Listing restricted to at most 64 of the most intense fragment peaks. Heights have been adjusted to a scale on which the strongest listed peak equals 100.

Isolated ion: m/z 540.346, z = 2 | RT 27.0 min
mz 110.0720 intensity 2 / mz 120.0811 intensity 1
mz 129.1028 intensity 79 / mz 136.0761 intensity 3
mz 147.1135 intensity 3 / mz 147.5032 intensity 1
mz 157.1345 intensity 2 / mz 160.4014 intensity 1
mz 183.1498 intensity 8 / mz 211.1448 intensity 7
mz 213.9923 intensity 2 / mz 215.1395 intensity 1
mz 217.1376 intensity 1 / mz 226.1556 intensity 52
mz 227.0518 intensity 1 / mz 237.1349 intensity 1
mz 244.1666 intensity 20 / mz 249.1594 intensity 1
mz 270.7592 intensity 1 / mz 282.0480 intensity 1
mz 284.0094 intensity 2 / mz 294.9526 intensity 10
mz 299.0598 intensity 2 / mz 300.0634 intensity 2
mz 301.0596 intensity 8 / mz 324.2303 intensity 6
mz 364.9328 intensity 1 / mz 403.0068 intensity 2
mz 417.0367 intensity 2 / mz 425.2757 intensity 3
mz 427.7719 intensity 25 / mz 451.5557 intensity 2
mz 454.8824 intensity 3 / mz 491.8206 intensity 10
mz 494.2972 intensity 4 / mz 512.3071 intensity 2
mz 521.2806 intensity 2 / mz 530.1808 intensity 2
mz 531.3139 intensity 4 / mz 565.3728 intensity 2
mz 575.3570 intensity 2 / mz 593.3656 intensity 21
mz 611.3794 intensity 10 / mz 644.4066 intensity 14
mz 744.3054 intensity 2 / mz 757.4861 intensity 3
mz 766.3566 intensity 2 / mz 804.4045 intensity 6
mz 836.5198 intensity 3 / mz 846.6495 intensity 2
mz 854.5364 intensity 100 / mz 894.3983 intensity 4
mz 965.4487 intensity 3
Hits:
1) PKPIITSVPK	99%
Modified residues: none; Theoretical neutral mass: 1078.6750 Da; Matched intensity: 77%; Bonds covered: 7 of 9; Source protein: Chromosome transmission fidelity protein 8 homolog (CHTF8, P0CG13); Residues: 110-119; Species: Homo sapiens; Observed mass: 1078.677 Da
Interpreted peaks: 147.11 = y1, 244.17 = y2, 531.31 = y5, 644.41 = y6, 757.49 = y7, 854.54 = y8, 427.77 = y8²⁺, 491.82 = y9²⁺, 226.16 = b2, 836.52 = b8, 129.10 = y1-H2O, 183.15 = PI-CO internal, 211.14 = PI internal, 215.14 = IT internal, 324.23 = PII internal, 425.28 = PIIT internal, 512.31 = PIITS internal, 611.38 = PIITSV internal

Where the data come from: Taxon: Homo sapiens. Proteins were digested with trypsin. How were the ions fragmented? By HCD.